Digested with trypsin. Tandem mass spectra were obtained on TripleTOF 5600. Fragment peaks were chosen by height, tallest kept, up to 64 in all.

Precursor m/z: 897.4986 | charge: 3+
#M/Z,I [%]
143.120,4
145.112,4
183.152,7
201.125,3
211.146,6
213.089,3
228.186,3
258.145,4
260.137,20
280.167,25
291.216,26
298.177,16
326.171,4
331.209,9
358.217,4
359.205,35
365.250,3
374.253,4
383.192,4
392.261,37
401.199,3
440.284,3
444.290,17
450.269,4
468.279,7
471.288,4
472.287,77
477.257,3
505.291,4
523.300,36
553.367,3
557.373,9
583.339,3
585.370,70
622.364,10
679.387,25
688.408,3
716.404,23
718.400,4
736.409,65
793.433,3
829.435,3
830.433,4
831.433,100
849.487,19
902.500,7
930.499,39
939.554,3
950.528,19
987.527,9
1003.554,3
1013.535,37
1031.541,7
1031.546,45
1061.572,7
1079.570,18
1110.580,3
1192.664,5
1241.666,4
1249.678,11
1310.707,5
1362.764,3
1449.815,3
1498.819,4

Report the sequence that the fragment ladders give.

The precursor ion at m/z 897.4986 carries charge 3+, so its neutral mass is 2689.474 Da.

Reading the y ions from the C-terminus, with water plus a proton (19.018) as the start:
y1 291.216: +272.198 = K(+144.10)
y2 392.261: +101.045 = T
y3 523.300: +131.039 = M
y4 622.364: +99.064 = V
y5 679.387: +57.023 = G
y6 736.409: +57.022 = G
y7 849.487: +113.078 = L/I
y8 950.528: +101.041 = T
y9 1079.570: +129.042 = E
y10 1192.664: +113.094 = L/I
y11 1249.678: +57.014 = G
y12 1362.764: +113.086 = L/I
y13 1449.815: +87.051 = S
Intact peptide (MH+) less the final y ion: 1240.67 = a gap that this step does not resolve

b series (read from the N-terminus; start 1.007, a proton):
b1 260.137: +259.130 = D with the terminal +144.10
b2 359.205: +99.068 = V
b3 472.287: +113.082 = L/I
b4 585.370: +113.083 = L/I
b5 716.404: +131.034 = M
b6 831.433: +115.029 = D
b7 930.499: +99.066 = V
b8 1031.546: +101.047 = T
b10 1241.666: +210.120 = a gap that could be L/I + P
b 1498.819: +257.153 = a gap that could be R + T

Partial sequence: (itraq4)-DVLLMDVT[210.120 Da]SLGLETLGGVMTK(itraq4). Mass does not tell L from I, so L stands for either.

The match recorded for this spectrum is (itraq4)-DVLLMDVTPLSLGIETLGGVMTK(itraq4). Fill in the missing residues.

210.120: PL, 210.137 by calculation
Calculated mass 2689.489 Da; observed 2689.474 Da.

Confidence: 99%
Explained peaks:
  831.43 b6
  472.29 b3
  585.37 b4
  736.41 y6
  1031.55 b8
  930.50 b7
  1013.54 b8-H2O
  392.26 y2
  523.30 y3
  359.21 b2
  291.22 y1
  679.39 y5
  716.40 b5
  260.14 b1
  950.53 y8
  849.49 y7
  1079.57 y9
  444.29 a3
  1249.68 y11
  622.36 y4
  331.21 a2
  557.37 a4
  468.28 int. PLSLG
  1061.57 y9-H2O
  1310.71 b11-H2O
  1192.66 y10
  718.40 y6-H2O
  1498.82 b13
  505.29 y3-H2O
  374.25 y2-H2O
  258.15 int. SLG
  1241.67 b10
  1110.58 b9-H2O
  688.41 a5
  1449.82 y13
  1362.76 y12
  1003.55 a8
  401.20 int. GIET